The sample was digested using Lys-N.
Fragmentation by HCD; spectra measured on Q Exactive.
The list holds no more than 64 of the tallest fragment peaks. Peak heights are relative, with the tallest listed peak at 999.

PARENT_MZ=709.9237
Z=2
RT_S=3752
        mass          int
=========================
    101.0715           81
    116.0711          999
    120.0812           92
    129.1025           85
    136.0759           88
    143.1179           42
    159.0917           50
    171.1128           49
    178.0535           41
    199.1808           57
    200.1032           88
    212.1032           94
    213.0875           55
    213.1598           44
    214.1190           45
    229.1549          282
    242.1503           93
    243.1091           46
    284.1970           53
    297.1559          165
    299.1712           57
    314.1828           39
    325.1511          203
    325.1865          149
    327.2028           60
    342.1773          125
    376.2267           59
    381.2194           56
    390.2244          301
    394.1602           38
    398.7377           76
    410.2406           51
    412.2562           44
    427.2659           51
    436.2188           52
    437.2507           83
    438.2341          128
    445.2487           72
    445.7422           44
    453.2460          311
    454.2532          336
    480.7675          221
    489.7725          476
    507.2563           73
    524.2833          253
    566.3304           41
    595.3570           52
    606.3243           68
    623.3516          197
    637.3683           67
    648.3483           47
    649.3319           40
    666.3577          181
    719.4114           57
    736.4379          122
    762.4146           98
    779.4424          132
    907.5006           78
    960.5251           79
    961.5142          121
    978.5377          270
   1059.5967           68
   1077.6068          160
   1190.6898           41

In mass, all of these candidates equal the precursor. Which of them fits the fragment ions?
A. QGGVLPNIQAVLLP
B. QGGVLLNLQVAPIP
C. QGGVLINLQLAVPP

Answer: A
Matches among the b and y ions: 10 for A, 5 for B and 3 for C.

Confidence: near certain
Marked peaks:
mz,ion
116.0711,y1
453.2460,internal-PNIQ
229.1549,y2
978.5377,b10
524.2833,internal-PNIQA
325.1511,b4-NH3
623.3516,internal-PNIQAV
666.3577,b7
1077.6068,b11
325.1865,internal-LPN
779.4424,b8
438.2341,b5-NH3
342.1773,b4
961.5142,b10-NH3
762.4146,b8-NH3
212.1032,internal-PN
242.1503,internal-IQ
200.1032,internal-QA
437.2507,b5-H2O
101.0715,a1
960.5251,b10-H2O
907.5006,b9
1059.5967,b11-H2O
327.2028,internal-GGVL
299.1712,internal-QAV
284.1970,internal-AVL
171.1128,internal-AV
648.3483,b7-H2O
243.1091,b3
214.1190,internal-GGV
412.2562,internal-IQAV
213.1598,internal-VL
143.1179,internal-AV-CO
1190.6898,b12
649.3319,b7-NH3
314.1828,a4